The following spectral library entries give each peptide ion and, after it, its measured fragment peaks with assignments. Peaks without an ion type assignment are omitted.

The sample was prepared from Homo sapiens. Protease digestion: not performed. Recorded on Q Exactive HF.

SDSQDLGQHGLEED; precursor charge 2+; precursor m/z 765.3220
[110.0715,361] immonium H
[134.0437,578] y1
[175.0720,322] a2
[203.0660,836] b2
[245.0765,999] y2-H2O
[272.0874,199] b3-H2O
[290.0981,172] b3
[331.1260,567] internal DSQ
[374.1225,208] y3-H2O
[400.1477,241] b4-H2O
[515.1741,332] b5-H2O
[533.1934,294] b5
[628.2614,170] b6-H2O
[699.2954,404] y6
[884.3743,799] y8
[979.4424,348] y9-H2O
[997.4716,616] y9
[1025.4425,181] b10
[1094.4686,183] y10-H2O
[1112.4706,670] y10
[1138.4718,206] b11
[1267.5402,293] b12
Estimated confidence: secure

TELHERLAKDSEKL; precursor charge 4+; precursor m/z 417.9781
[132.1017,270] y1
[203.1023,999] a2
[213.0880,142] b2-H2O
[231.0975,452] b2
[260.1958,250] y2
[389.2264,96] y3
[396.8985,108] y10(3+)
[442.5784,729] y11(3+)
[476.2664,142] y4
[480.2716,527] y12(3+)
[513.2745,118] b13(3+)
[523.2891,201] y13(3+)
[591.2988,131] y5
[594.8281,212] y10(2+)
[654.3544,255] y11-H2O(2+)
[654.8468,194] y11-NH3(2+)
[655.3379,96] y11-NH3(2+)+i
[663.3628,507] y11(2+)
[719.3770,97] y6
Estimated confidence: secure

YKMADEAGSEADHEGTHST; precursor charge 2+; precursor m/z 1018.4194
[344.1585,334] y3
[502.2190,389] y5
[609.2759,403] b5
[768.3268,737] y7
[915.3626,332] b17(2+)
[958.8668,403] b18(2+)
[1009.4061,999] parent-H2O(2+)
[1009.8920,596] parent-NH3(2+)
[1227.4584,969] y12
[1298.4679,544] y13
[1427.5492,630] y14
[1542.5605,472] y15
[1613.6423,397] y16
Estimated confidence: secure

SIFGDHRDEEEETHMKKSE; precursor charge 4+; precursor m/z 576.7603
[173.0949,42] y3-H2O(2+)
[173.1283,999] a2
[201.1228,145] b2
[217.0841,42] y2-H2O
[235.0933,74] y2
[363.1890,75] y3
[380.1999,60] y6(2+)
[430.7216,77] y7(2+)
[491.2824,44] y4
[526.7341,66] y17(4+)
[526.9776,78] y17(4+)+i
[550.7643,36] y9-H2O(2+)
[595.6007,263] y14(3+)
[622.3193,88] y5
[624.2801,92] y10(2+)
[652.9523,255] y16(3+)
[701.9737,695] y17(3+)
[892.8922,43] y14(2+)
Estimated confidence: secure

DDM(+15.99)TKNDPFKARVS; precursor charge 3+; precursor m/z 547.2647
[120.0810,166] immonium F
[203.0668,137] a2
[231.0620,109] b2
[402.7405,999] y7(2+)
[432.2587,296] y4
[517.2700,79] y9(2+)
[525.9354,200] parent-CH4SO(3+)
[526.2626,201] parent-CH4SO(3+)+i
[560.3515,487] y5
[581.3202,96] y10(2+)
[631.8458,157] y11(2+)
[707.4222,244] y6
[772.3079,172] b7-CH4SO
[804.4755,176] y7
[836.3103,274] b7
Estimated confidence: secure